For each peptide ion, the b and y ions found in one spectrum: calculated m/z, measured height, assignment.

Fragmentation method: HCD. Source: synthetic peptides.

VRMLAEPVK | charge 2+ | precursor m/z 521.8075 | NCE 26
147.113 <41> "y1"
246.181 <2> "y2"
256.177 <3> "b2"
343.234 <47> "y3"
350.694 <5> "b6++"
399.221 <22> "b7++"
472.273 <1> "y8++"
472.277 <1> "y4"
500.301 <3> "b4"
571.338 <7> "b5"
656.398 <1> "y6"
700.381 <100> "b6"
787.438 <8> "y7"
797.434 <3> "b7"
896.502 <59> "b8"

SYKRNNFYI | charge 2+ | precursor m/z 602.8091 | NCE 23
295.165 <28> "y2"
455.730 <27> "b7++"
537.262 <100> "b8++"
910.453 <27> "b7"
954.516 <11> "y7"

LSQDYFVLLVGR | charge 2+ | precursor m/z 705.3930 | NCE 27
175.119 <9> "y1"
201.123 <40> "b2"
232.140 <58> "y2"
329.182 <5> "b3"
331.209 <46> "y3"
444.209 <27> "b4"
444.293 <59> "y4"
557.377 <82> "y5"
605.335 <23> "y10++"
607.272 <12> "b5"
648.851 <7> "y11++"
656.445 <74> "y6"
754.341 <7> "b6"
803.514 <100> "y7"
853.409 <9> "b7"
966.577 <52> "y8"
1079.577 <3> "b9"
1081.604 <70> "y9"
1178.646 <1> "b10"
1209.663 <26> "y10"
1235.667 <1> "b11"
1296.695 <14> "y11"

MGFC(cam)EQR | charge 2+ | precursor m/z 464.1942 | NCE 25
175.119 <4> "y1"
189.069 <17> "b2"
296.629 <4> "y4++"
303.178 <9> "y2"
336.138 <7> "b3"
370.163 <29> "y5++"
398.674 <4> "y6++"
432.220 <15> "y3"
496.168 <2> "b4"
592.251 <48> "y4"
625.211 <1> "b5"
739.319 <28> "y5"
753.269 <1> "b6"
796.341 <100> "y6"